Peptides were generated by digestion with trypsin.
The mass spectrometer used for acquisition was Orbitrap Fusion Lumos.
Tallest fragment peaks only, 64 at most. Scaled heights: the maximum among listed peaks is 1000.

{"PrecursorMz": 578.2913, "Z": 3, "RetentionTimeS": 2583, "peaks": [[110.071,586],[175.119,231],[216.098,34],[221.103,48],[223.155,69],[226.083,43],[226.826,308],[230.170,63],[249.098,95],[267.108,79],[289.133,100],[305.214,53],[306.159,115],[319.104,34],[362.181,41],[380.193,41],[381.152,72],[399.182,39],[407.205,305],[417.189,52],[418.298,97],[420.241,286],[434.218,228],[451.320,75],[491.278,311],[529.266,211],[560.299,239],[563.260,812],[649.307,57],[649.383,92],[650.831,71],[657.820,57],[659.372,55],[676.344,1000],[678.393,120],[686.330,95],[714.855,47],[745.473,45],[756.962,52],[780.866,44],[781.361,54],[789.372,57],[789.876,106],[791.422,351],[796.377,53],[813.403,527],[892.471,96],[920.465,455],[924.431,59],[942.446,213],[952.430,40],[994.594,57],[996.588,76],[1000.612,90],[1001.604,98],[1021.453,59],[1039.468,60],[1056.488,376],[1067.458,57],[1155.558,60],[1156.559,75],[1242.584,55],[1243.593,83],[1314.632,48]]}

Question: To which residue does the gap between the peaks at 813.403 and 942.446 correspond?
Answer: The match is glutamate (E): gap 129.043, residue mass 129.043.

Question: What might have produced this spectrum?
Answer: [TMTpro]-DASVNEHIEQMR
Reliability: 0.99

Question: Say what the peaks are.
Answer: 175.12 (y1), 306.16 (y2), 434.22 (y3), 563.26 (y4), 676.34 (y5), 813.40 (y6), 407.21 (y6^2), 942.45 (y7), 1056.49 (y8), 1155.56 (y9), 1242.58 (y10), 420.24 (b1), 491.28 (b2), 791.42 (b5), 920.47 (b6), 529.27 (b7^2), 289.13 (y2-NH3), 417.19 (y3-NH3), 796.38 (y6-NH3), 924.43 (y7-H2O), 1039.47 (y8-NH3), 560.30 (b3-H2O), 659.37 (b4-H2O), 892.47 (a6), 249.10 (internal EH-H2O), 267.11 (internal EH), 362.18 (internal EHI-H2O), 380.19 (internal EHI), 381.15 (internal NEH), 110.07 (H immonium), 305.21 (whole tag), 1156.56 (y9 isotope), 1243.59 (y10 isotope)

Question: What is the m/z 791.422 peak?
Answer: At m/z 791.422: b5, corresponding to the first 5 residues (DASVN), charge 1+.

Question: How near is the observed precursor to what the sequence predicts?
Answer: Theory gives m/z 578.2918; the error is then -0.8 ppm.